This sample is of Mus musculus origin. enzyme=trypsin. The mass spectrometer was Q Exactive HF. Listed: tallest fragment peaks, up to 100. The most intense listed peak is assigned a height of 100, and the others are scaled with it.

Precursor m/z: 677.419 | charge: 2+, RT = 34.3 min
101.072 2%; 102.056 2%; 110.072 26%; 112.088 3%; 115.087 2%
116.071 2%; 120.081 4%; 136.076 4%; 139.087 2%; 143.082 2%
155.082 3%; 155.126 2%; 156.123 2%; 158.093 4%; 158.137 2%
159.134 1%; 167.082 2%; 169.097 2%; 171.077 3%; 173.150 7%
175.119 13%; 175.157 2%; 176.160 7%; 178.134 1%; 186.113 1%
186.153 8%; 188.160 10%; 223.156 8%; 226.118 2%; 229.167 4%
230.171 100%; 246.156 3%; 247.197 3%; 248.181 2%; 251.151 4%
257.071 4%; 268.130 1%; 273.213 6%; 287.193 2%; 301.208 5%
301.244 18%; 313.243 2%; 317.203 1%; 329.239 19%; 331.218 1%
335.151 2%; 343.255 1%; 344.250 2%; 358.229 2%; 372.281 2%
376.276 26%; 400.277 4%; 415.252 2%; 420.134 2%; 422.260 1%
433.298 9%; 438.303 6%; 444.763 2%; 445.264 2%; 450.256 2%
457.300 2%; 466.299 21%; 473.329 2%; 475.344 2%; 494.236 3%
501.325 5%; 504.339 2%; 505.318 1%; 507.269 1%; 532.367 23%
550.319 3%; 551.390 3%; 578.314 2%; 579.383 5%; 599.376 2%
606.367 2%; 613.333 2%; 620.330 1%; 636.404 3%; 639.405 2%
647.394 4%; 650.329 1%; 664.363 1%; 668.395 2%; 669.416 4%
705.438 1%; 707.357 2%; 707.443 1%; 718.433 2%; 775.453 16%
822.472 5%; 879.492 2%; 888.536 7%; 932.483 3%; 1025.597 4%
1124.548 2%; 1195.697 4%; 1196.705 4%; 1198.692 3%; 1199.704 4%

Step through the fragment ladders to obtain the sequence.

Precursor at m/z 677.419 and 2+, hence neutral mass 1352.823 Da.

y ladder, read from the C-terminal end, beginning with water plus a proton (19.018):
y1 376.276: +357.258 = K(+229.16)
y2 475.344: +99.068 = V
y3 532.367: +57.023 = G
y4 647.394: +115.027 = D
y5 718.433: +71.039 = A
y6 775.453: +57.020 = G
y7 888.536: +113.083 = L/I
y8 1025.597: +137.061 = H
Between the last y ion and the whole peptide (MH+): 328.23 = V with the terminal +229.16

The b series goes from the N-terminus, and its starting value is a proton (1.007):
b1 329.239: +328.232 = V with the terminal +229.16
b2 466.299: +137.060 = H
b3 579.383: +113.084 = L/I
b4 636.404: +57.021 = G
b5 707.443: +71.039 = A
b6 822.472: +115.029 = D
b7 879.492: +57.020 = G
What remains between the final b ion and the whole peptide (MH+, less water)? 456.33 = a gap that fits K(+229.16) + V (order open)

The peptide that matches is [TMT6plex]-VHIGADGVK[TMT6plex], with a calculated mass of 1352.818 Da. These steps cannot tell L from I.

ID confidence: very high, 99%
Annotation: 110.072: imm(H), 230.171: whole tag, 301.244: a1+, 329.239: b1+, 376.276: y1+, 438.303: a2+, 466.299: b2+, 475.344: y2+, 532.367: y3+, 551.390: a3+, 579.383: b3+, 636.404: b4+, 647.394: y4+, 707.443: b5+, 718.433: y5+, 775.453: y6+, 822.472: b6+, 879.492: b7+, 888.536: y7+, 1025.597: y8+